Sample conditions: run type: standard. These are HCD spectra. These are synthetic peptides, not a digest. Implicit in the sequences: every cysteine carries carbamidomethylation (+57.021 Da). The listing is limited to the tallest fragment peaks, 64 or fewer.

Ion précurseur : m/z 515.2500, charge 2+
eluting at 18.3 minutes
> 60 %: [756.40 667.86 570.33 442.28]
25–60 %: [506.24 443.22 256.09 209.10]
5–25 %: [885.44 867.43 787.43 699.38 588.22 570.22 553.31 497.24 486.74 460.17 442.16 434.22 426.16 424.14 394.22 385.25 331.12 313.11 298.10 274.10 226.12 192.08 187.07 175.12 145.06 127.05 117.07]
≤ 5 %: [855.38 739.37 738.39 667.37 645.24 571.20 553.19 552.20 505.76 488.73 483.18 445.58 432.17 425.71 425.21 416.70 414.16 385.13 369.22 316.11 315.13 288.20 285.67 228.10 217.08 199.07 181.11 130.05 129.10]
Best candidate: GSEGEQGPLR
Estimated probability: 0.99
Modifications: none | Calculated monoisotopic mass: 1028.4887 Da | Precursor mass error: -3.1 ppm | Backbone bonds with an ion: 9 of 9 | Measured neutral mass: 1028.485 Da | Order taken from the database: none
Labelled peaks: y7 at 756.40, y4 at 442.28, y5 at 570.33, parent-H2O 2+ at 506.24, b3-H2O at 256.09, y8 2+ at 443.22, y3 at 385.25, y6 at 699.38, y8 at 885.44, y1 at 175.12, b2 at 145.06, b2-H2O at 127.05, b5-H2O at 442.16, b6 at 588.22, b5 at 460.17, y9 2+ at 486.74, b3 at 274.10, y8-H2O 2+ at 434.22, b6-H2O at 570.22, y5-NH3 at 553.31, a2 at 117.07, b4 at 331.12, internal-EG at 187.07, internal-EGE-H2O at 298.10, y8-H2O at 867.43, b4-H2O at 313.11, internal-GEQ at 315.13, y7-NH3 at 739.37, b9 at 855.38, internal-SE at 217.08, internal-SE-H2O at 199.07, a5 at 432.17, y7-H2O at 738.39, y5 2+ at 285.67, y2 at 288.20, b6-NH3 at 571.20, b7 at 645.24, internal-EGE at 316.11